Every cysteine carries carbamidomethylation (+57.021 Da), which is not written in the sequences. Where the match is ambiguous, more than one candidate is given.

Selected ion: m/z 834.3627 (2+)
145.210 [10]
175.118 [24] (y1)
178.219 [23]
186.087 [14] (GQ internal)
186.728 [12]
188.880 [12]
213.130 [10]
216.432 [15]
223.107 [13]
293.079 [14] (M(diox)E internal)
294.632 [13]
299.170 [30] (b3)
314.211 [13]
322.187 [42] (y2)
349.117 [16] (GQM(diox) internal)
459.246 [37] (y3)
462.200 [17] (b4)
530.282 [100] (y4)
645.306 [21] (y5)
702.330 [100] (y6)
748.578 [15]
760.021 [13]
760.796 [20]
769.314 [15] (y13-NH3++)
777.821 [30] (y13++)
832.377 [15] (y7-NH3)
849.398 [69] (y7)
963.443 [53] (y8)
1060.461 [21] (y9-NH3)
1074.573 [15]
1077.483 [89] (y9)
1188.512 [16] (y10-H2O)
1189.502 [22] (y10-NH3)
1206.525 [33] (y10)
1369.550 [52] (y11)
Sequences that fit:
1. IGQM(diox)ENNFGDAHFR - 90%
Elemental formula: C70H102N22O24S | Theoretical neutral mass: 1666.7158 Da | Error: -3.0 ppm | Bonds covered: 12 of 13 | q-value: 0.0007 | From protein: Porin (Fjoh_1779, A5FJ03) | Residues: 168-181 | Observed mass: 1666.711 Da

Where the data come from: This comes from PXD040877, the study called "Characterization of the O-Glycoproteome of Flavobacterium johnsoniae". Organism of origin: Flavobacterium johnsoniae UW101. Recorded for this sample: strain: UW101; extract: SDS-PAGE gel bands, trypsin digest. Cleavage enzyme: trypsin. These spectra were measured on Orbitrap Fusion Lumos.